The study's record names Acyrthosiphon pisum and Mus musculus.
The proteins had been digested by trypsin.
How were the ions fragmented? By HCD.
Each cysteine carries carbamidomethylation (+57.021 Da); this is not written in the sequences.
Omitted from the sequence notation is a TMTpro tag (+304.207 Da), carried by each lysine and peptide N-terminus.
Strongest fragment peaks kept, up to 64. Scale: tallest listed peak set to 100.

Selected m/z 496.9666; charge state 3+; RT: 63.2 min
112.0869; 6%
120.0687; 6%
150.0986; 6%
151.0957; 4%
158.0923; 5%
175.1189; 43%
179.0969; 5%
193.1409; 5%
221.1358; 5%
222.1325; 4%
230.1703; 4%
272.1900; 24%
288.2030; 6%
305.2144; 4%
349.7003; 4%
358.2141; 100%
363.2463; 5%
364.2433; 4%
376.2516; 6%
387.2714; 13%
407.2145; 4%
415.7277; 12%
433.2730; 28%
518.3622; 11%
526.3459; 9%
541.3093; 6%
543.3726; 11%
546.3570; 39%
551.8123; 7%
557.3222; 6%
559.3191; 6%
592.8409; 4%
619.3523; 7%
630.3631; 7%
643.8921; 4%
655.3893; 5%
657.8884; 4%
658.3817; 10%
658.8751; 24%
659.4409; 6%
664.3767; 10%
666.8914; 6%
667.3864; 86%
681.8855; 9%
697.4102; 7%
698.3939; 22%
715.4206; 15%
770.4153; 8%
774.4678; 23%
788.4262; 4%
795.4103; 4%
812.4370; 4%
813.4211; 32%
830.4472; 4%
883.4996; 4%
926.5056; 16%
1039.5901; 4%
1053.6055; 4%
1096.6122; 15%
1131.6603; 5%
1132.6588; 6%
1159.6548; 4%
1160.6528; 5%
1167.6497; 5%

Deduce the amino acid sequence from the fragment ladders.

The precursor sits at m/z 496.9666 with charge 3+, so the neutral mass is 1487.878 Da.

y series, reading in from the C-terminus, initial value water plus a proton (19.018):
y1 175.1189: +156.1011 = R
y2 288.2030: +113.0841 = L/I
y3 387.2714: +99.0684 = V
y4 543.3726: +156.1012 = R
y6 715.4206: +172.0480 = a gap (could be D + G, in either order)
y7 830.4472: +115.0266 = D
Gap between the last y ion and the whole peptide (MH+): 658.44 = a gap of unknown composition

Reading from the N-terminal end, the b series starts at a proton (1.007):
b1 376.2516: +375.2443 = A with the terminal +304.21
b2 433.2730: +57.0214 = G
b3 546.3570: +113.0840 = L/I
b4 659.4409: +113.0839 = L/I
b5 774.4678: +115.0269 = D

Combined: AGLLD<172.0480>RVLR. These steps give only the mass of each gap. Mass does not tell L from I, so L stands for either.

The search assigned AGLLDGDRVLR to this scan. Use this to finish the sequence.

GD weighs 172.048, for the gap of 172.0480.
Calculated mass 1487.874 Da; observed 1487.878 Da.

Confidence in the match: 99%
Matched peaks: y1 (175.1189) | y2 (288.2030) | y3 (387.2714) | y4 (543.3726) | y4^2+ (272.1900) | y6 (715.4206) | y6^2+ (358.2141) | y7 (830.4472) | y7^2+ (415.7277) | y10^2+ (557.3222) | b1 (376.2516) | b2 (433.2730) | b3 (546.3570) | b4 (659.4409) | b5 (774.4678) | b8^2+ (551.8123) | b10^2+ (657.8884) | y1-17 (158.0923) | y4-17 (526.3459) | y6-18 (697.4102) | y6-17 (698.3939) | y6-17^2+ (349.7003) | y7-18 (812.4370) | y7-17 (813.4211) | y7-17^2+ (407.2145) | y8-17 (926.5056) | y9-17 (1039.5901) | y10-17 (1096.6122) | a3 (518.3622) | imm(R-17) (112.0869) | cleaved tag (305.2144)